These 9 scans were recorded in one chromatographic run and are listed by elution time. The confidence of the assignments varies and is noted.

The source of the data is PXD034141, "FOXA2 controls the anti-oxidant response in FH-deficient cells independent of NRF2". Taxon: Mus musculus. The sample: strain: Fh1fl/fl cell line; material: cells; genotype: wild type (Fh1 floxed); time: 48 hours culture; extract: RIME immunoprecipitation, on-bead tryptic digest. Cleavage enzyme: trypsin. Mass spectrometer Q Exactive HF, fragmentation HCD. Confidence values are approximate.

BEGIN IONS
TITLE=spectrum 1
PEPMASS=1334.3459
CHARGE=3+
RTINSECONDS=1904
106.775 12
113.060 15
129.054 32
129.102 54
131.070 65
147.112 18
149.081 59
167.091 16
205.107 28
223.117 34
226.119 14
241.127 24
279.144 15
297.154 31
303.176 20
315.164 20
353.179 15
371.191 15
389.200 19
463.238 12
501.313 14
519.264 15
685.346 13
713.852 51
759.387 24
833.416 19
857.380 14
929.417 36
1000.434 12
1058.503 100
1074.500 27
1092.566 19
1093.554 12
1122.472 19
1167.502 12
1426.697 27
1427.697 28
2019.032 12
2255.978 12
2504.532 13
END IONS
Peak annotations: no ion series assigned
Leading candidate: no confident match
Precursor neutral mass: 4000.016 Da

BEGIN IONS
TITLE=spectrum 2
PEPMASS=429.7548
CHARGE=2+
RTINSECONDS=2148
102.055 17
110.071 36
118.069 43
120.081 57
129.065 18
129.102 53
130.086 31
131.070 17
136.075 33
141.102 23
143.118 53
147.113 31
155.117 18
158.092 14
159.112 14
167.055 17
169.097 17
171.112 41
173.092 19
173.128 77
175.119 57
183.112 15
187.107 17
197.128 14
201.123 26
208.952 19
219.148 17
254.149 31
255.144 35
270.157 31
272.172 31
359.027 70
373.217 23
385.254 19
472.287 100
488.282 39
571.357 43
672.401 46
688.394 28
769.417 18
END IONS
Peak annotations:
- y1-NH3, 158.092
- a2, 173.128
- y1, 175.119
- b2-H2O, 183.112
- b2, 201.123
- y2-NH3, 255.144
- y2, 272.172
- y4, 472.287
- y5, 571.357
Leading candidate: SLSVLSPR - 0.80 or something unlisted - 0.20
Precursor neutral mass: 857.495 Da

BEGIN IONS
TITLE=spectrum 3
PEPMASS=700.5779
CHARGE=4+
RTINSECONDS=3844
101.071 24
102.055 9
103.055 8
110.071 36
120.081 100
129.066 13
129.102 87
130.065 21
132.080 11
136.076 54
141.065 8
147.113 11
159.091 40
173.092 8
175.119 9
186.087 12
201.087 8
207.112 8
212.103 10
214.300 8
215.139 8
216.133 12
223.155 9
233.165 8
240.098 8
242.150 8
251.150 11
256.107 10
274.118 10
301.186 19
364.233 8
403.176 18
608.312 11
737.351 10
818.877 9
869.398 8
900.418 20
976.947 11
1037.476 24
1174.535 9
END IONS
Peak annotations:
- imm Q, 101.071
- imm E, 102.055
- imm H, 110.071
- imm F, 120.081
- imm Y, 136.076
- imm W, 159.091
- internal-AT, 173.092
- y1, 175.119
- internal-QG, 186.087
- internal-LQ, 242.150
- b2-H2O, 256.107
- b2, 274.118
- b3-H2O, 403.176
- y5, 608.312
- y6, 737.351
- y13(2+), 818.877
- y14(2+), 869.398
- y7, 900.418
- y17(2+), 976.947
- y8, 1037.476
- y9, 1174.535
Leading candidate: WSFLQGQGSATFDLSHHYETFQGR - 0.90
Cleavages seen: 10 of 23
Precursor neutral mass: 2798.282 Da

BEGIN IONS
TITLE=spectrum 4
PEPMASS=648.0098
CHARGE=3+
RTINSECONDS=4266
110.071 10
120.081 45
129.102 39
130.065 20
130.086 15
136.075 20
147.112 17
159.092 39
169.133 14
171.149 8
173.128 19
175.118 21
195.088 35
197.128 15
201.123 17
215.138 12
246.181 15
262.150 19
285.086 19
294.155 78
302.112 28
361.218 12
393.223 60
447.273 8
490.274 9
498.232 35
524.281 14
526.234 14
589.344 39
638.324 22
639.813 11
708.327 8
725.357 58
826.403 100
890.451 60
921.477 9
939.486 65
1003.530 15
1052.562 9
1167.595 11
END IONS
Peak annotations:
- imm H, 110.071
- imm Y, 136.075
- imm W, 159.092
- internal-VP-CO, 169.133
- y1, 175.118
- b2, 195.088
- internal-VP, 197.128
- internal-LT, 215.138
- y2, 262.150
- b3, 294.155
- internal-WD, 302.112
- y3, 361.218
- b4, 393.223
- b5, 490.274
- internal-PVWD, 498.232
- y4, 524.281
- b6, 589.344
- y5, 638.324
- y6-NH3, 708.327
- y6, 725.357
- y7, 826.403
- b8, 890.451
- y8-H2O, 921.477
- y8, 939.486
- b9, 1003.530
- y9, 1052.562
- y10, 1167.595
Leading candidate: GHVVPVWDILTSNYVSR - 0.99
Cleavages seen: 15 of 16
Precursor neutral mass: 1941.008 Da

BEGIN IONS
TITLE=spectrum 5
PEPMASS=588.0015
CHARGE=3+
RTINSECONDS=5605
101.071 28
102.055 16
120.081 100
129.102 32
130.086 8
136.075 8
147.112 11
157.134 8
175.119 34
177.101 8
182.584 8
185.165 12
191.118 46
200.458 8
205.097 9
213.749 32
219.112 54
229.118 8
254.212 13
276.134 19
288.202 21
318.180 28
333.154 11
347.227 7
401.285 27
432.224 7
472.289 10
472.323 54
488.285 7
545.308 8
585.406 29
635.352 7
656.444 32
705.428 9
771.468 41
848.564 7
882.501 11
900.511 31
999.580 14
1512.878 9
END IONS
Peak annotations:
- imm Q, 101.071
- imm E, 102.055
- imm F, 120.081
- y1, 175.119
- internal-GF-CO, 177.101
- a2, 191.118
- internal-GF, 205.097
- b2, 219.112
- internal-VE, 229.118
- internal-FQ, 276.134
- y2, 288.202
- b3, 318.180
- internal-GFQ, 333.154
- y3, 401.285
- internal-GFQV, 432.224
- y4, 472.323
- b5, 488.285
- y5, 585.406
- b6, 635.352
- y6, 656.444
- y7, 771.468
- y8-H2O, 882.501
- y8, 900.511
- y9, 999.580
Leading candidate: AFVLGFQVEDALALIR - 0.99
Cleavages seen: 13 of 15
Precursor neutral mass: 1760.983 Da

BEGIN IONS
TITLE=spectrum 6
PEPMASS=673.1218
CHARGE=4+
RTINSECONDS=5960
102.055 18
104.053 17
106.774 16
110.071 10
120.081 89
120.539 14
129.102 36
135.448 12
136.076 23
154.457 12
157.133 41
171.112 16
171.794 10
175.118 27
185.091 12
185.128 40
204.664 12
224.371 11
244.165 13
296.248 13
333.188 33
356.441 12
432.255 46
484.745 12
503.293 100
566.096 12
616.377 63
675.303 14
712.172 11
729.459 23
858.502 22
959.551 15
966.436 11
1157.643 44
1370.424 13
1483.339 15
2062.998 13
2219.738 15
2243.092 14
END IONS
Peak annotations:
- imm E, 102.055
- imm M, 104.053
- imm F, 120.081
- a2, 157.133
- internal-AV, 171.112
- y1, 175.118
- b2, 185.128
- y3, 333.188
- y4, 432.255
- y5, 503.293
- y6, 616.377
- y7, 729.459
- y8, 858.502
- y9, 959.551
- y11, 1157.643
Leading candidate: AIMNLVTGVTSLAFNPTTEILAVASR - 0.90
Cleavages seen: 10 of 25
Precursor neutral mass: 2688.458 Da

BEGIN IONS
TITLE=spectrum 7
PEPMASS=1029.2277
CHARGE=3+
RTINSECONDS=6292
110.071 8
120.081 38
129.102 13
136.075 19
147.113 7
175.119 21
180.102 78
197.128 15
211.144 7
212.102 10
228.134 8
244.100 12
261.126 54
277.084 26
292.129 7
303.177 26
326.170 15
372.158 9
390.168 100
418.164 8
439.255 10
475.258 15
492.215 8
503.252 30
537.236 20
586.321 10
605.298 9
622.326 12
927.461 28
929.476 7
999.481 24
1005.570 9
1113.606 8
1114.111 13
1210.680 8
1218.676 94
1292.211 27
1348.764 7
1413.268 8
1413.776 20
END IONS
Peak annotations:
- imm F, 120.081
- y1, 175.119
- b2-CH4SO, 197.128
- internal-PL, 211.144
- b2, 261.126
- internal-M[+15.9949]E, 277.084
- b3-CH4SO, 326.170
- b3-H2O, 372.158
- b3, 390.168
- b4-CH4SO, 439.255
- a4, 475.258
- b4, 503.252
- internal-M[+15.9949]ELF, 537.236
- b5-CH4SO, 586.321
- b8-H2O, 929.476
- y17(2+), 1005.570
- y19(2+), 1113.606
- y19(2+) M+1, 1114.111
- y21(2+), 1218.676
- y22(2+), 1292.211
- y24(2+), 1413.268
- y24(2+) M+1, 1413.776
Leading candidate: LM[+15.9949]ELFPLSELIEFLEANEVPRPITLR - 0.90
Cleavages seen: 7 of 25
Precursor neutral mass: 3084.661 Da

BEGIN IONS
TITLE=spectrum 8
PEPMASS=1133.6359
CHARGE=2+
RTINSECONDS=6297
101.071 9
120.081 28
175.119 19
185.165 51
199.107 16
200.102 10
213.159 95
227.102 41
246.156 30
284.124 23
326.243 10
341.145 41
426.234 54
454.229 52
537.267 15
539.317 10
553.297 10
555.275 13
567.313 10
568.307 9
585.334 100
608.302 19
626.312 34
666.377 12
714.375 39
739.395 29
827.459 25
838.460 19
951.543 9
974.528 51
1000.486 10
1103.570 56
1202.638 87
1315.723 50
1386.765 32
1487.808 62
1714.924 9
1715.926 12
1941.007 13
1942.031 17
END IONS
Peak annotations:
- imm F, 120.081
- y1, 175.119
- a2, 185.165
- internal-PE-CO, 199.107
- b2, 213.159
- internal-PE, 227.102
- y2, 246.156
- internal-PEG, 284.124
- b3, 326.243
- internal-PEGG, 341.145
- internal-PEGGI, 454.229
- internal-PEGGIT, 555.275
- y5-NH3, 568.307
- y5, 585.334
- b7, 666.377
- y6, 714.375
- y7, 827.459
- b10, 951.543
- y8, 974.528
- y9, 1103.570
- y10, 1202.638
- y11, 1315.723
- y12, 1386.765
- y13, 1487.808
- y16, 1714.924
- y16 M+1, 1715.926
Leading candidate: VLLPEGGITAIVEFLEPLEAR - 0.99
Cleavages seen: 15 of 20
Precursor neutral mass: 2265.257 Da

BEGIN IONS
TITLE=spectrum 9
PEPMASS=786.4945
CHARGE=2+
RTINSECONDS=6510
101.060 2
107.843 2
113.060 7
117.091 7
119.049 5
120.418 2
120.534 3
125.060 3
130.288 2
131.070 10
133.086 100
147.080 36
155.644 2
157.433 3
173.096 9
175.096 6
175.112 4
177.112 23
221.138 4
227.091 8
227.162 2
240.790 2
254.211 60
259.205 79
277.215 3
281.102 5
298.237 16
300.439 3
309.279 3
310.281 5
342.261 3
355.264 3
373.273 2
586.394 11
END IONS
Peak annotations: no ion series assigned
Leading candidate: unknown
Precursor neutral mass: 1570.974 Da